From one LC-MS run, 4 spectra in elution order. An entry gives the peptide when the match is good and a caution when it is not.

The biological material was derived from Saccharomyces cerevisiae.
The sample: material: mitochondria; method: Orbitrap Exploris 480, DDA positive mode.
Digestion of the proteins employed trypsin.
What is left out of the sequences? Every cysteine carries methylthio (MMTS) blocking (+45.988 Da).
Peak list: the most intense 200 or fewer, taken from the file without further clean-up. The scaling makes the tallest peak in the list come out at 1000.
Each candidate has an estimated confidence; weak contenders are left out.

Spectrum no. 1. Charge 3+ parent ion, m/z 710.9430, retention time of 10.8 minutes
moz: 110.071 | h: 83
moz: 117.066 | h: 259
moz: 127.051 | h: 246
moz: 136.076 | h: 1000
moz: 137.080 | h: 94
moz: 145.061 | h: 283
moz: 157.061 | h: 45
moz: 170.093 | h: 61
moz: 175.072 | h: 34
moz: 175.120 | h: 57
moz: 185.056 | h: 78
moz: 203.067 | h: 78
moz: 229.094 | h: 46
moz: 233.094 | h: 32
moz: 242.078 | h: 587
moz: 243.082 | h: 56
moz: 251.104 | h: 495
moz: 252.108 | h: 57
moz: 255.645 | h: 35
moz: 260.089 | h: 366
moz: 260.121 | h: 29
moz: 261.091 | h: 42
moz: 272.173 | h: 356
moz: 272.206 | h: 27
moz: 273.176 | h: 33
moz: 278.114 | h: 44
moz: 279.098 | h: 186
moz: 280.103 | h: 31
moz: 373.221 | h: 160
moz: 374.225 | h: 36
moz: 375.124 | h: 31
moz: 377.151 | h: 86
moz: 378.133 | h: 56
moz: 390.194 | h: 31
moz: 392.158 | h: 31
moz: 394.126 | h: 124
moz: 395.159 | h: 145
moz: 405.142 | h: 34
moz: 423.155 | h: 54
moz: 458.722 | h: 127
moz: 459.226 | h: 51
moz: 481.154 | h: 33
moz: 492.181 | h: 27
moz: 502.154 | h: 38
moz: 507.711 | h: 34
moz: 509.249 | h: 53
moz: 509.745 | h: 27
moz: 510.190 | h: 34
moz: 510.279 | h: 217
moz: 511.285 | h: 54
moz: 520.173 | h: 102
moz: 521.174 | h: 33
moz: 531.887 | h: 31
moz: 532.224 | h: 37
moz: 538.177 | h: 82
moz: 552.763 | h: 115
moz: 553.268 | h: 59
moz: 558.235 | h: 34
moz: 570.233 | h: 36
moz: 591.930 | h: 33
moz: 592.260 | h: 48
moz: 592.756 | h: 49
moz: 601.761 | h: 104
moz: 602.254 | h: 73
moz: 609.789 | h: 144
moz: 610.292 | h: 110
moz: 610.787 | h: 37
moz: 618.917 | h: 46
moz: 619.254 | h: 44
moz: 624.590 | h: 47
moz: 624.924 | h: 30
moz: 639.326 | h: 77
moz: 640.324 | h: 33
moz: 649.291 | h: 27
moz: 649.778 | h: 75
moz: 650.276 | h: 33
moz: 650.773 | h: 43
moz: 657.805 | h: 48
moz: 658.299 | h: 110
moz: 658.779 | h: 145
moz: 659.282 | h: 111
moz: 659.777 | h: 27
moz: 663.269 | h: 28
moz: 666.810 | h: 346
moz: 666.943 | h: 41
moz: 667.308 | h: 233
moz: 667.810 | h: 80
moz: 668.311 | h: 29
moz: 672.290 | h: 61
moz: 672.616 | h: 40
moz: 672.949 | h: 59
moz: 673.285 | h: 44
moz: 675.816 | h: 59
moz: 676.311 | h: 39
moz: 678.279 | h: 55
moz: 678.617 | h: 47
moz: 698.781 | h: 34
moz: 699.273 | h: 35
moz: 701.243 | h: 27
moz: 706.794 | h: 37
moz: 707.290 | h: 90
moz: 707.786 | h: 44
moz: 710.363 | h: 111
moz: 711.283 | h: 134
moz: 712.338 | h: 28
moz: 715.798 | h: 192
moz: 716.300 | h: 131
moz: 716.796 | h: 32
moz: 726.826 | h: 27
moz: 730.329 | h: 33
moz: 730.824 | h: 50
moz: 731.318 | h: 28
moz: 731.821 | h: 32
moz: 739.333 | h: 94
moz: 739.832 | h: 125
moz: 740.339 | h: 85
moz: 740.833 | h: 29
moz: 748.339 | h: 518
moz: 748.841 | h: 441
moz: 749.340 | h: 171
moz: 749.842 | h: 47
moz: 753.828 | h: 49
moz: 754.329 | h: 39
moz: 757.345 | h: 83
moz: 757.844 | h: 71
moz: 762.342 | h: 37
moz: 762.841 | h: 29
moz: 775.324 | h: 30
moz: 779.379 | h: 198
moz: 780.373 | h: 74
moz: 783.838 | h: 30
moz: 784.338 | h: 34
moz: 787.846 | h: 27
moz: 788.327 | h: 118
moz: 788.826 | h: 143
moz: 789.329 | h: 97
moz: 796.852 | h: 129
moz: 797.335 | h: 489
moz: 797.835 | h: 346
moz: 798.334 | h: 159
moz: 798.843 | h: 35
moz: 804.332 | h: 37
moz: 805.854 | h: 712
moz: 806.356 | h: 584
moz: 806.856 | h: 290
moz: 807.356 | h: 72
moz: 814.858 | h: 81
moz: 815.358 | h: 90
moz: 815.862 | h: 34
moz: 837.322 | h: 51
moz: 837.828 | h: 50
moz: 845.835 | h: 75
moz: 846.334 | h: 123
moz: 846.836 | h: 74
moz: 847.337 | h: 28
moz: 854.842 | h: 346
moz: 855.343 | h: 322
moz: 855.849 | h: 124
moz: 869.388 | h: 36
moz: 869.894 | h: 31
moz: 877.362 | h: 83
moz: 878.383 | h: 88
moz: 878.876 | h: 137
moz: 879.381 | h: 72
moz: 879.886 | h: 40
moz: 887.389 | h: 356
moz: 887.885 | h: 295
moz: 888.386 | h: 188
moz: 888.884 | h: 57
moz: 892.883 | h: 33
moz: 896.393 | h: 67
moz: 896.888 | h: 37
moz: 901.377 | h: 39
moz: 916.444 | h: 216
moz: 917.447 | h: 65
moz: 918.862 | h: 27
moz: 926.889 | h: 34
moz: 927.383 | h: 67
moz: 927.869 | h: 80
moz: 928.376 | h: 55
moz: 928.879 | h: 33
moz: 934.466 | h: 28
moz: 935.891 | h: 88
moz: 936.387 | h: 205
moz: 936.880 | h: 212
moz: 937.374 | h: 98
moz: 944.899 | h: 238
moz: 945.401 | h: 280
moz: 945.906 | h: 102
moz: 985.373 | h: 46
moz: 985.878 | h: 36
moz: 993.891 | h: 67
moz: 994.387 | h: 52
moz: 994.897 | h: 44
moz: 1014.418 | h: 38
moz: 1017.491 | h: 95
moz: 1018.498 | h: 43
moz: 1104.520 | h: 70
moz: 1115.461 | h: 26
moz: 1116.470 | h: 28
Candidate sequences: not identified

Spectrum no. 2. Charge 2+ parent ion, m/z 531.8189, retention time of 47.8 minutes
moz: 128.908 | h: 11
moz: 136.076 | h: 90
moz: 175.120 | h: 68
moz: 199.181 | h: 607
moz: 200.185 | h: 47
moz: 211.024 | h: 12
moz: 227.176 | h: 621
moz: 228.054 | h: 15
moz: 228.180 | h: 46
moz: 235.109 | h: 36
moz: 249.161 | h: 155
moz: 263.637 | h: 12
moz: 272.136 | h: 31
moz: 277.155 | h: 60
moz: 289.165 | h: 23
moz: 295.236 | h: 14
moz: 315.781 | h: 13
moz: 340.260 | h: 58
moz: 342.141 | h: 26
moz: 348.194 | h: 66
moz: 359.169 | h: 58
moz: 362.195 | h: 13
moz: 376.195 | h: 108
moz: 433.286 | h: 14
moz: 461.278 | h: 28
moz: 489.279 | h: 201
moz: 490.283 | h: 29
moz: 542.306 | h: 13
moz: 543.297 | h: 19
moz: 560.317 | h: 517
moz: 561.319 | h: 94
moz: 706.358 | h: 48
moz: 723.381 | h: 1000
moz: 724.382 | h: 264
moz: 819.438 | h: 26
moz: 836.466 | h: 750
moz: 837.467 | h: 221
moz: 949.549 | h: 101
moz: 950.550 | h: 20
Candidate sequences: unidentified

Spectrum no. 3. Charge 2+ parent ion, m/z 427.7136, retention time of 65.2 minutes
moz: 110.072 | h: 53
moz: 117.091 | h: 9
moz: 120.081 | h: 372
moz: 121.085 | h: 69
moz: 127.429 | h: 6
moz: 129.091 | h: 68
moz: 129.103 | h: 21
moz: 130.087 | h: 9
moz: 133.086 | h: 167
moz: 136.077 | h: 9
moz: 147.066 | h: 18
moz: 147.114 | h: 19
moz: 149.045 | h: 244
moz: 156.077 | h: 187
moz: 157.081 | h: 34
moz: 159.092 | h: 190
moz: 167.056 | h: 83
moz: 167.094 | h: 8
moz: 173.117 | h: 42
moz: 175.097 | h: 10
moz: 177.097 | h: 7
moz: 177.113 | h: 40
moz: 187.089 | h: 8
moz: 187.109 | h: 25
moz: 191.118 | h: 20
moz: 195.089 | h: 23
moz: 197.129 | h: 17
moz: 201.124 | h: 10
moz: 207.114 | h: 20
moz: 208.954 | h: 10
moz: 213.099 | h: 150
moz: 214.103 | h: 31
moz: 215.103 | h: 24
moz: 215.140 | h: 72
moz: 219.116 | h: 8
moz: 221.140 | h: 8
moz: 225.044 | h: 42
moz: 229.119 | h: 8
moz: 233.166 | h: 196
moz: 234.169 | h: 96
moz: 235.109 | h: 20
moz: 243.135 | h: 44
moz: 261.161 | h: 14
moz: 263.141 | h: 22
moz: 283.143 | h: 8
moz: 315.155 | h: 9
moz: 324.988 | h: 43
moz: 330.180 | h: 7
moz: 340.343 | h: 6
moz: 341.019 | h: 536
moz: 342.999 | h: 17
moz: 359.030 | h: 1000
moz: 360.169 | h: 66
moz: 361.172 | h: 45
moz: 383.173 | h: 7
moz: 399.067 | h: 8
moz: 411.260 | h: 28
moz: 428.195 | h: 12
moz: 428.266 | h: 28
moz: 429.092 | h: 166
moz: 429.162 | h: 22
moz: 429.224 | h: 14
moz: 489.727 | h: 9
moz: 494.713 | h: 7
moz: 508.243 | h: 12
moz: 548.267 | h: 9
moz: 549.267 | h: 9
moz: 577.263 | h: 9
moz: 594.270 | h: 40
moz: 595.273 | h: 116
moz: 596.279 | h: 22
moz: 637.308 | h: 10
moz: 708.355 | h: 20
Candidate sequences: unassigned

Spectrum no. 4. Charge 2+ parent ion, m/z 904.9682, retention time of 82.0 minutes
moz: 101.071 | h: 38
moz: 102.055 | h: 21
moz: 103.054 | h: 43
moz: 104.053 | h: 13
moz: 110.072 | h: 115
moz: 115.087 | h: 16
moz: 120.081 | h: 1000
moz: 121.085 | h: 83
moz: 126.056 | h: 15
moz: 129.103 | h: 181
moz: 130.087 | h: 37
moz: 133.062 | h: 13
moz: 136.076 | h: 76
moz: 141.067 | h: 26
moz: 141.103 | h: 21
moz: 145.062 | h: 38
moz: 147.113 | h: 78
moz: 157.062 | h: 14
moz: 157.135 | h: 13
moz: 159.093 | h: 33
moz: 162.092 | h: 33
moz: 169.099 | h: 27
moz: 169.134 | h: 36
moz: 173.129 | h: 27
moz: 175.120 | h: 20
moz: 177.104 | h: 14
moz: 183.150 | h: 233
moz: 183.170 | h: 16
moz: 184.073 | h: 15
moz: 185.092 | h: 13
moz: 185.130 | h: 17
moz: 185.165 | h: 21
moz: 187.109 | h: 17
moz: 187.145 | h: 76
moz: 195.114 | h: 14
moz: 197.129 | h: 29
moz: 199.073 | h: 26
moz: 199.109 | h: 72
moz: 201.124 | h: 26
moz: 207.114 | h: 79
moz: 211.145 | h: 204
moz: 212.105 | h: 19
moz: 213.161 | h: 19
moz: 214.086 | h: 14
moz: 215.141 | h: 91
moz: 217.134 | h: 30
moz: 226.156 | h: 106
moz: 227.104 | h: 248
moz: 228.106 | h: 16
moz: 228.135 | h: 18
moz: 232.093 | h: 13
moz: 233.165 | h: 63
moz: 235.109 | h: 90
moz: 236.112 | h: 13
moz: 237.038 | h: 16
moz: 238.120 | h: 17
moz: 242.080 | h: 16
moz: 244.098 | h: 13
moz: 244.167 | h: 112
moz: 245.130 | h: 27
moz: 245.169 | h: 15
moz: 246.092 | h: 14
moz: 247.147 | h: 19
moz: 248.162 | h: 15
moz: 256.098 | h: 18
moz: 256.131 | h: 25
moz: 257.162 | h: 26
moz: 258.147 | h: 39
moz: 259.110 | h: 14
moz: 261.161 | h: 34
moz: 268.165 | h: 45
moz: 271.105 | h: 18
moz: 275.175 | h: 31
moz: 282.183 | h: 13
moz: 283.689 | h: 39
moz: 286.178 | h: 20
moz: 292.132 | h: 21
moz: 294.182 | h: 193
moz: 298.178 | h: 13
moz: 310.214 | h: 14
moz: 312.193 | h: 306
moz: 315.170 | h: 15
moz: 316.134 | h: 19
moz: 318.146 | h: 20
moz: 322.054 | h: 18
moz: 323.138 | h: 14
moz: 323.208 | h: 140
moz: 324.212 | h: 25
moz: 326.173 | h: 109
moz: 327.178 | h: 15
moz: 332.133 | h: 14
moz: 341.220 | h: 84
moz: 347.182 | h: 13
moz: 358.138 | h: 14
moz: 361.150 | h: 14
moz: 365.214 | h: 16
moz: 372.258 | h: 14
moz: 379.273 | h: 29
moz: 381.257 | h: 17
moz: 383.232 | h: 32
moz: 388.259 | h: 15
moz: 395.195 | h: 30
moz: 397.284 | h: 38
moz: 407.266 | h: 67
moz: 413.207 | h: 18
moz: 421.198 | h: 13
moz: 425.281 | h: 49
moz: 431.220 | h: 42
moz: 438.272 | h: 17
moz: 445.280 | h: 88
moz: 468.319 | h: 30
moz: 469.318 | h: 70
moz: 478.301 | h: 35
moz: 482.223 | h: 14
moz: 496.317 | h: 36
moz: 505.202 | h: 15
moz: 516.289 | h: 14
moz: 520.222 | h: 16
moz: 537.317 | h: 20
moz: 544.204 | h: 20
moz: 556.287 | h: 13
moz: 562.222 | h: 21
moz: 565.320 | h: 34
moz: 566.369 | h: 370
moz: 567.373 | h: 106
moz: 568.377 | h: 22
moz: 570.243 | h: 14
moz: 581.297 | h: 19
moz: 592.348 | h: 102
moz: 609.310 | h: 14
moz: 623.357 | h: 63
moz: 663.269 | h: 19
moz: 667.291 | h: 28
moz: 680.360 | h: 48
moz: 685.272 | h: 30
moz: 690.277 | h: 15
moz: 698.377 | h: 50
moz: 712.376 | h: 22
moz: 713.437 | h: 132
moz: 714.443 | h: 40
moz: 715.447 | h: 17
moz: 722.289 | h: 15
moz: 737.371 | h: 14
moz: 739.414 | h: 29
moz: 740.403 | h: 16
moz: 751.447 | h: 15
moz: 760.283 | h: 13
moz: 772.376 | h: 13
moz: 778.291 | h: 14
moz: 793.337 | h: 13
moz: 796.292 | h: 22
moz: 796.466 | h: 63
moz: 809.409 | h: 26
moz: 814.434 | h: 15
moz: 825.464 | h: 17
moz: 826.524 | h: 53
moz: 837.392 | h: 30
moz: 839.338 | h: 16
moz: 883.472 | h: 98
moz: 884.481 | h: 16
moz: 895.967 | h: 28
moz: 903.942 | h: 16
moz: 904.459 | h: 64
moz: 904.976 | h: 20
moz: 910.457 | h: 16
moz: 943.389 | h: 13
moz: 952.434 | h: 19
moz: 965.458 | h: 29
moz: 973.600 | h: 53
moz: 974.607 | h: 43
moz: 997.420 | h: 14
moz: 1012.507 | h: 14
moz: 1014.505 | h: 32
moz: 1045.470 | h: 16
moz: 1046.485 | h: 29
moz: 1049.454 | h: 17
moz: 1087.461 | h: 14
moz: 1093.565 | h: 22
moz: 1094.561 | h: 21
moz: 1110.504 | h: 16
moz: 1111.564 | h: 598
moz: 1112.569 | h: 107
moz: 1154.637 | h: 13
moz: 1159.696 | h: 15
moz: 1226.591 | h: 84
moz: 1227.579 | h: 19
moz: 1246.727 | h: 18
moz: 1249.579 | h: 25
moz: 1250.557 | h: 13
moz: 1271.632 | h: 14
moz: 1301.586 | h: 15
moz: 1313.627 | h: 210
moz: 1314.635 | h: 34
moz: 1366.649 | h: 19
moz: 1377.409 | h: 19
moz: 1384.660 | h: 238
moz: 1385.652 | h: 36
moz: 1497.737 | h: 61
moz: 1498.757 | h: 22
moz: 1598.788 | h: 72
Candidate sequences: unidentified